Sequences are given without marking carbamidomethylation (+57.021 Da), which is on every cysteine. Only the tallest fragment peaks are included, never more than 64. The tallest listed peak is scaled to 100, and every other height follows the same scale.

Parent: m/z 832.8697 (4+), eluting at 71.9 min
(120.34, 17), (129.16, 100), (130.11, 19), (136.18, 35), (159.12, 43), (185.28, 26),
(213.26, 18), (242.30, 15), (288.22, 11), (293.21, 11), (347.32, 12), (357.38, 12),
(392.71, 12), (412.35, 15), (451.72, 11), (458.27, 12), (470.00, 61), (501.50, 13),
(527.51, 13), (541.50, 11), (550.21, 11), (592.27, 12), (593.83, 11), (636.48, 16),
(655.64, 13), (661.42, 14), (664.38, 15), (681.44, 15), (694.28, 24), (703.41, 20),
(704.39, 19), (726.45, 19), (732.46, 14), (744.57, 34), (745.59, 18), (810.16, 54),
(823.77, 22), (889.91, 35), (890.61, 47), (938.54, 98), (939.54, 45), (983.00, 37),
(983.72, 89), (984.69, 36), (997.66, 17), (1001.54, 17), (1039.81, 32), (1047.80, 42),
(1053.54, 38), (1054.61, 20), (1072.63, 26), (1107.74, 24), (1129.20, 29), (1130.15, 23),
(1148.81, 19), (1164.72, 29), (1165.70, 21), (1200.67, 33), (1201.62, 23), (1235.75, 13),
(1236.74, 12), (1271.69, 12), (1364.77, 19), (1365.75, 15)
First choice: VLKPGQCFAAYEWCMTDAFDPDNAEHQK - 99%
Mods: only the fixed ones
Theoretical neutral mass: 3327.4424 Da
Explained intensity: 63%
Cleavages seen: 15 of 27
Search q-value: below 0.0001
Measured neutral mass: 3327.450 Da
Residues the ladder does not order: V1-L2, K3-A9, T16-D17, P21-D22, N23-A24, H26-K28
Peak identities: y3 412.35 | y4 541.50 | y6 726.45 | y8 938.54 | y8²⁺ 470.00 | y9 1053.54 | y9²⁺ 527.51 | y10 1200.67 | y11 1271.69 | y11²⁺ 636.48 | y13²⁺ 744.57 | y14²⁺ 810.16 | y15²⁺ 889.91 | y15³⁺ 593.83 | y16²⁺ 983.00 | y17²⁺ 1047.80 | y18²⁺ 1129.20 | y19²⁺ 1164.72 | y26³⁺ 1039.81 | b2 213.26 | b9 1001.54 | b9²⁺ 501.50 | b10 1072.63 | b11 1235.75 | b12 1364.77 | y1-H2O 129.16 | a2 185.28 | Imm-F 120.34 | Imm-Y 136.18 | Imm-W 159.12 | y8 13C 939.54 | y10 13C 1201.62 | b11 13C 1236.74 | b12 13C 1365.75

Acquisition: The sample was sourced from Arabidopsis thaliana. Conditions of this sample: material: seedlings; time: 10 days old. The protease here was trypsin. Instrument used: Orbitrap Fusion. Fragments were measured at unit resolution, so match them within 0.5 m/z.